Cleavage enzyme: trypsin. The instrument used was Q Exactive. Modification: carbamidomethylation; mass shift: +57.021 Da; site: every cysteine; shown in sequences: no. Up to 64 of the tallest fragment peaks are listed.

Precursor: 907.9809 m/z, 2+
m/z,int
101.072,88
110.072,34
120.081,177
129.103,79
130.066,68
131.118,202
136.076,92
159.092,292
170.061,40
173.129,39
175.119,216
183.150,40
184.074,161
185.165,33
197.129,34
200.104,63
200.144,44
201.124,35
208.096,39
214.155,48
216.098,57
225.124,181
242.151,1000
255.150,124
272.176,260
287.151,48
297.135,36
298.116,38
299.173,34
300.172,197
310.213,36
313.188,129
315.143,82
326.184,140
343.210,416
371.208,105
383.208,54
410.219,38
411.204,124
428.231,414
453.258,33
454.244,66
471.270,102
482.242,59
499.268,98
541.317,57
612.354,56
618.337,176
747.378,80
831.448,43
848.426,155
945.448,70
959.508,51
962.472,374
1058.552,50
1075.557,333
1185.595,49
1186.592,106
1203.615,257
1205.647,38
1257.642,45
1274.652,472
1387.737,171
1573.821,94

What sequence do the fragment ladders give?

Precursor (2+) at m/z 907.9809: neutral mass 1813.947 Da.

y series | from C-terminus | start H2O + H+ (19.018):
y1 175.119: +156.101 = R
y3 343.210: +168.091 = a gap consistent with A + P
y4 471.270: +128.060 = Q
y5 618.337: +147.067 = F
y6 747.378: +129.041 = E
y7 848.426: +101.048 = T
y8 962.472: +114.046 = N
y9 1075.557: +113.085 = L/I
y10 1203.615: +128.058 = Q
y11 1274.652: +71.037 = A
y12 1387.737: +113.085 = L/I
y13 1573.821: +186.084 = W
Mass difference, last y ion to MH+: 241.13 = a gap consistent with L/I + Q

We read the b series from the N-terminus, starting from a proton (1.007):
b2 242.151: +241.144 = a gap consistent with L/I + Q
b3 428.231: +186.080 = W
b4 541.317: +113.086 = L/I
b5 612.354: +71.037 = A

What the steps support is {241.144}WLAQLNTEFQ{168.091}R; they leave the rest open. Leu and Ile weigh the same, so both are written L.

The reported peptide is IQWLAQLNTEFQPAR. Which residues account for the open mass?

241.144 = IQ (calculated 241.143)
168.091 = PA (calculated 168.090)
The whole peptide comes to 1813.948 Da, against 1813.947 measured.

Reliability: 99%
Assigned peaks: 101.072 [immonium Q]; 120.081 [immonium F]; 159.092 [immonium W]; 175.119 [y(1)]; 200.104 [internal-AQ]; 214.155 [a(2)]; 216.098 [internal-NT]; 225.124 [b(2)-NH3]; 242.151 [b(2)]; 272.176 [internal-WL-CO]; 300.172 [internal-WL]; 313.188 [internal-LAQ]; 326.184 [y(3)-NH3]; 343.210 [y(3)]; 371.208 [internal-WLA]; 410.219 [b(3)-H2O]; 411.204 [b(3)-NH3]; 428.231 [b(3)]; 453.258 [y(4)-H2O]; 454.244 [y(4)-NH3]; 471.270 [y(4)]; 499.268 [internal-QWLA]; 541.317 [b(4)]; 612.354 [b(5)]; 618.337 [y(5)]; 747.378 [y(6)]; 848.426 [y(7)]; 945.448 [y(8)-NH3]; 962.472 [y(8)]; 1075.557 [y(9)]; 1185.595 [y(10)-H2O]; 1186.592 [y(10)-NH3]; 1203.615 [y(10)]; 1274.652 [y(11)]; 1387.737 [y(12)]; 1573.821 [y(13)]